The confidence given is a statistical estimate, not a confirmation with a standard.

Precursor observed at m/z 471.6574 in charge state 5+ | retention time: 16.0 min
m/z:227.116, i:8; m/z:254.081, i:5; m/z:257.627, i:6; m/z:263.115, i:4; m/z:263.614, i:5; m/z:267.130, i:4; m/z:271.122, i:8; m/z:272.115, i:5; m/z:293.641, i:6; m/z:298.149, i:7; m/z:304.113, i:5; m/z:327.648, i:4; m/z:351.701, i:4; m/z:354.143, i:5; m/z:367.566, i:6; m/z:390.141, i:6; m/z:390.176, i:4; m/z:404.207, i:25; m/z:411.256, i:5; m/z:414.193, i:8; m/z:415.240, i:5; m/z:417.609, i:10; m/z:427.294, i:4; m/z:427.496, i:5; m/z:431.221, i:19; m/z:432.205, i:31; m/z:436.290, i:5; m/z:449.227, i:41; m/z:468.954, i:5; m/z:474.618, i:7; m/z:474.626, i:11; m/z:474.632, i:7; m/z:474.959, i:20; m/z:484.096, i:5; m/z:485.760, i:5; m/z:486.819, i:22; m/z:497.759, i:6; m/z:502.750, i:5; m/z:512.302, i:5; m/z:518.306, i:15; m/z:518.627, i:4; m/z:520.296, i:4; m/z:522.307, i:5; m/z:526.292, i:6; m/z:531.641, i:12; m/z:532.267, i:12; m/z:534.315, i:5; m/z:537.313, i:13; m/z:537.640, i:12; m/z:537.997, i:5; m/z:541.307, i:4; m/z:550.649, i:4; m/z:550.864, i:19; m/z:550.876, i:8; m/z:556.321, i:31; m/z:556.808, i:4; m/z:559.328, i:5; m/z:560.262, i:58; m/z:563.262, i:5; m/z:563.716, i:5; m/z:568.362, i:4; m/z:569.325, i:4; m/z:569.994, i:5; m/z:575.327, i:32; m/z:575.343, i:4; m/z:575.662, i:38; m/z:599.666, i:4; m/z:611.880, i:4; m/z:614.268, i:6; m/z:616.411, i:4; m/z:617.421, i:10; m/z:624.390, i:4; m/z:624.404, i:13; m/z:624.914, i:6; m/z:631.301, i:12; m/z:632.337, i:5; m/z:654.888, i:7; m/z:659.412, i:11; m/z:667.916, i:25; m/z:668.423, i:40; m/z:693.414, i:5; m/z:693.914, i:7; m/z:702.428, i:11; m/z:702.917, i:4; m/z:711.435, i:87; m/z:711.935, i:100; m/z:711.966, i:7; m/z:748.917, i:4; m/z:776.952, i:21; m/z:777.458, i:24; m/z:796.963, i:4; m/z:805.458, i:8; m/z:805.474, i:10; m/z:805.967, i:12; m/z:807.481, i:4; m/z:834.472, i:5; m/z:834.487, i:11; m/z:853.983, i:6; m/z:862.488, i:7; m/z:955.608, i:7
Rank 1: MRGSQAGGGMSSFKTRVKSRIL
How sure: 0.99
Alternative assignments: none found
Formula: C98H172N34O29S2
Error: +1.5 ppm
Share of listed intensity explained: 62%
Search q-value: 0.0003
Order not shown by the fragments: M1-S4, R16-V17, K18-L22
Assignments:
b2-NH3	271.122
a4	404.207
b4-H2O	414.193
y7-H2O²⁺	427.294
b4	432.205
y7²⁺	436.290
y12³⁺	474.626
y8²⁺	486.819
y13³⁺	518.306
a5	532.267
y14³⁺	537.313
y9²⁺	550.864
y15³⁺	556.321
b5	560.262
y16³⁺	575.327
y16³⁺ M+1	575.662
b6-NH3	614.268
y5	616.411
y10²⁺	624.404
b6	631.301
y11-NH3²⁺	659.412
y11²⁺	667.916
y11²⁺ M+1	668.423
y12-H2O²⁺	702.428
y12-NH3²⁺	702.917
y12²⁺	711.435
y12²⁺ M+1	711.935
y13²⁺	776.952
y13²⁺ M+1	777.458
y14-NH3²⁺	796.963
y14²⁺	805.458
y16-NH3²⁺	853.983
y16²⁺	862.488
y8-NH3	955.608

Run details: Organism(s): Mus musculus. Was there a digestion step? No, the peptides were measured without protease treatment. The mass spectrometer used for acquisition was timsTOF HT.